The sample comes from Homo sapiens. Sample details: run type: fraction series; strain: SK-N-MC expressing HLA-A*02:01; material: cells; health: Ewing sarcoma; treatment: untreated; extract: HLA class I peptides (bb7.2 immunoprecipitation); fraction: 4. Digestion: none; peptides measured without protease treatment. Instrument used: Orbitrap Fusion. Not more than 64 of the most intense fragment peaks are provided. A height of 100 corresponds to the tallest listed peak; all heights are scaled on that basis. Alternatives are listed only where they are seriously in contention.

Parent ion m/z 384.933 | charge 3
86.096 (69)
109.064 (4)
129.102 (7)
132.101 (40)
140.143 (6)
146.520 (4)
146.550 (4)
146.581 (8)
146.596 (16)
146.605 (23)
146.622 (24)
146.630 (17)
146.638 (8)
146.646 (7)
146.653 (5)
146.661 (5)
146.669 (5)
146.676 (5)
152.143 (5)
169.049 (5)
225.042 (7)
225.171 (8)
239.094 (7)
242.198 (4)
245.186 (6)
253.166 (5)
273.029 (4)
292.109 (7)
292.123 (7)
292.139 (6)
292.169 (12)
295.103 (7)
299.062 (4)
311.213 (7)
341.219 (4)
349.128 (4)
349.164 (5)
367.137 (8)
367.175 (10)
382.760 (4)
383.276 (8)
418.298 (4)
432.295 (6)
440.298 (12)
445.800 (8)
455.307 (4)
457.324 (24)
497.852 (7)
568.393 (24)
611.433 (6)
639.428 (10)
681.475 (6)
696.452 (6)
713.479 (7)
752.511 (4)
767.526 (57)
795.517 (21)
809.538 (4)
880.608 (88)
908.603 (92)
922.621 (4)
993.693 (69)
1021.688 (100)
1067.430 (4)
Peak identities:
y1: 132.101
y2: 245.186
b3: 383.276
b4: 440.298
b5: 568.393
b6: 639.428
b7: 696.452
b8: 795.517
b9: 908.603
b10: 1021.688
b2-NH3: 253.166
b6-H2O(2+): 311.213
b9-H2O(2+): 445.800
a2: 242.198
a6: 611.433
a8: 767.526
a9: 880.608
a10: 993.693
internal AGVL: 341.219
imm(L/I): 86.096
Ranking:
1. RLLGKAGVLLL (0.99)
PTMs: none
Elemental formula: C54H101N15O12
Calculated monoisotopic mass: 1151.7754 Da
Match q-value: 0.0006
Species: Homo sapiens
Order taken from the database: R1-L3